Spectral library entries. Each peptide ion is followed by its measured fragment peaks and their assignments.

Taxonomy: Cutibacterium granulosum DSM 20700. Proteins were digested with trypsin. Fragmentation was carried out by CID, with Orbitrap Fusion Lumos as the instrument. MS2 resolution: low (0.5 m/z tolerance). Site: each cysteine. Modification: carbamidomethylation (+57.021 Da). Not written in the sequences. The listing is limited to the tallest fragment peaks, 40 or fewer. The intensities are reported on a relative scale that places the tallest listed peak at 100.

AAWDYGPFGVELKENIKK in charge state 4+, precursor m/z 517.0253
159.03 11 immonium W
279.07 14
284.96 12
288.21 13
302.13 25
303.21 12
309.97 11
329.10 14 b_3
435.25 100
436.36 31
444.10 36 b_4
447.25 22
468.65 16
487.42 24
500.91 77
501.61 17
507.91 20
541.62 32 y_14^3
543.43 12
548.32 67
549.21 33
557.51 51
579.61 74 y_10^2
580.49 19
607.28 16 b_5
631.36 11 y_5
642.12 75 y_16^3
643.18 15
652.92 9 y_11^2
661.43 11
664.34 24 b_6
665.39 25
668.66 14
701.99 12
729.85 21 y_13^2
730.61 14
773.40 13 b_14-18^2
812.27 13
869.80 10
886.66 9
Match probability: 99%

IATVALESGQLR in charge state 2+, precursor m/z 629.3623
288.27 13 y_2
343.13 9
367.28 13 b_4-18
385.33 10 b_4
416.25 8 y_3
428.27 10 a_5 or y_8-18^2
438.26 18 b_5-18
444.23 19
445.23 14
456.37 25 b_5
473.28 42 y_4
474.21 8 y_4 iso1
515.25 17
516.26 9
528.37 13
537.55 10 y_10^2
551.33 21 b_6-18
560.35 42 y_5
561.34 11 y_5 iso1
569.37 14 b_6
599.26 10
616.39 13
617.35 14
620.11 100 parent-18^2
620.90 31
680.50 18 b_7-18
689.43 44 y_6
690.41 16 y_6 iso1
698.51 11 b_7
724.54 9
747.36 10
767.36 19
791.96 9
802.52 32 y_7
803.50 8 y_7 iso1
813.51 8
829.60 18
873.57 40 y_8
874.51 8 y_8 iso1
970.58 9 b_10
Match probability: 99%